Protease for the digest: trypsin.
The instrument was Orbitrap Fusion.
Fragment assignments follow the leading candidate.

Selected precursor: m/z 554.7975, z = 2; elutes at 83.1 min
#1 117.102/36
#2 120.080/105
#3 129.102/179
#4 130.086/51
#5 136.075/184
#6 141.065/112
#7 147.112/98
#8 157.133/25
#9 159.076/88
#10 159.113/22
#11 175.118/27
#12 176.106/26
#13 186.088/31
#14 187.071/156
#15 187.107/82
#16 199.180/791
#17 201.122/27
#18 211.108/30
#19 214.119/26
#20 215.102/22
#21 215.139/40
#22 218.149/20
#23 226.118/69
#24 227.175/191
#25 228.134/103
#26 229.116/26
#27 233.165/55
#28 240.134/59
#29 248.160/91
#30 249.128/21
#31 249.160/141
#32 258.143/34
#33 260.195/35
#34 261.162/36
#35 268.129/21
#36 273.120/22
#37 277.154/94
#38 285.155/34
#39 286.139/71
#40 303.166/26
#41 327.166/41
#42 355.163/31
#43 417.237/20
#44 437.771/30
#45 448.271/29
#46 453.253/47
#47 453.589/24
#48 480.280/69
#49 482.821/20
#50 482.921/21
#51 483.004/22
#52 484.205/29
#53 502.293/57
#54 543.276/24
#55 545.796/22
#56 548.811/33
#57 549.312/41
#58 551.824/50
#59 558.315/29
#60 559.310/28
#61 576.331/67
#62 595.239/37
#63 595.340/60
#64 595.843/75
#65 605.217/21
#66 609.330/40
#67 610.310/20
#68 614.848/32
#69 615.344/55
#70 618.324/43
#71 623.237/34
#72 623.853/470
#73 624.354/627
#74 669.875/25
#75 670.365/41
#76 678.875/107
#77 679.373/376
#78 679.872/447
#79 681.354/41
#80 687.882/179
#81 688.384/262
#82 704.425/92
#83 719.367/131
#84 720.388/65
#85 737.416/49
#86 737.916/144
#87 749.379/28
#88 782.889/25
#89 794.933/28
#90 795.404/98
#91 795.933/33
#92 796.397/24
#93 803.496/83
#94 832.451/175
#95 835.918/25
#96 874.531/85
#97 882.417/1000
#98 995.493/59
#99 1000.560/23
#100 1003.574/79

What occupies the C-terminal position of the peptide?
K, lysine.

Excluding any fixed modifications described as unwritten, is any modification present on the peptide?
No, none.

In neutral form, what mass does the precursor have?
The value is 1107.580 Da, the product of (m/z − 1.00728) and 2.

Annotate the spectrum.
y1 147.11, y2 260.20, y4 480.28, y5 609.33, y8 882.42, y9 995.49, b2 227.18, y1-18 129.10, y1-17 130.09, a2 199.18, precursor-18^2+ 545.80, immonium Y 136.08

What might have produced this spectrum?
LISDAEGYLK (firm)
Probable co-eluting peptide: ADVQGSVEAVKQSLTK/3 at m/z 553.97, with b2 187.07, y2 248.16, b3 286.14, y5 576.33, y6 704.43, y7 803.50, y8 874.53, y9 1003.57